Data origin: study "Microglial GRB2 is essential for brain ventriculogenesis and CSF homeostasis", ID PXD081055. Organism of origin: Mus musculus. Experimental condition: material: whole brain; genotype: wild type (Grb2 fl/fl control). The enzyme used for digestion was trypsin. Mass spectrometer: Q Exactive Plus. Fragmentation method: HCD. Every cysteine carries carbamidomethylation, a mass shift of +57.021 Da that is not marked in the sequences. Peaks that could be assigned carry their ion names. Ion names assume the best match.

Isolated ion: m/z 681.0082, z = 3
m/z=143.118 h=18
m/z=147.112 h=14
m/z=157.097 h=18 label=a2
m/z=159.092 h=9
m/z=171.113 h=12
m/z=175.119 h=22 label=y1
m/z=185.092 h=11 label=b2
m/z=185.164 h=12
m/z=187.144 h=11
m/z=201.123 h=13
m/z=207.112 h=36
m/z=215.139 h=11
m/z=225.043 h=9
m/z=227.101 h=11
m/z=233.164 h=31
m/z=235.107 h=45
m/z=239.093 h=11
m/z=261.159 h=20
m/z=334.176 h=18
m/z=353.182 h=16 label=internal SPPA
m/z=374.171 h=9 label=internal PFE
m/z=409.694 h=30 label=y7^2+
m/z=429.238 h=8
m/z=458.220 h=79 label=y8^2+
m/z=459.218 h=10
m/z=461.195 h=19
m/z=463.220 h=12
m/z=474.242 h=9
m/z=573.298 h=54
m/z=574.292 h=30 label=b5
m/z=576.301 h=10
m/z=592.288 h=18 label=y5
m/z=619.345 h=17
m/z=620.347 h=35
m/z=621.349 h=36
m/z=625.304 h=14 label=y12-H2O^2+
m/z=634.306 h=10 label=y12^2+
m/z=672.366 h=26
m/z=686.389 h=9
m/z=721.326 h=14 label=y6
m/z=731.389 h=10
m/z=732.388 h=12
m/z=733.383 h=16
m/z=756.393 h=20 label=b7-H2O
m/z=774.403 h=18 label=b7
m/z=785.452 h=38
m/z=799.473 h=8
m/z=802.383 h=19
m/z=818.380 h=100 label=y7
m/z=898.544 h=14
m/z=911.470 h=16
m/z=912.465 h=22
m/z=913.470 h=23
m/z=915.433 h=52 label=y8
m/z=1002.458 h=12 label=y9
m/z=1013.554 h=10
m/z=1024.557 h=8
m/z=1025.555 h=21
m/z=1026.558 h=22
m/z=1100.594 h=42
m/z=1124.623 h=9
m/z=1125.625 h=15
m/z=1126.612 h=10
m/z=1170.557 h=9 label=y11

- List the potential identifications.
  SPFEIISPPASPPEMTGQR
Probability: 99%
Could also be: n/a

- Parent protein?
  Microtubule-associated protein 1A (Map1a, Q9QYR6), residues 1762 to 1780.

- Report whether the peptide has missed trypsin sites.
  Zero missed sites.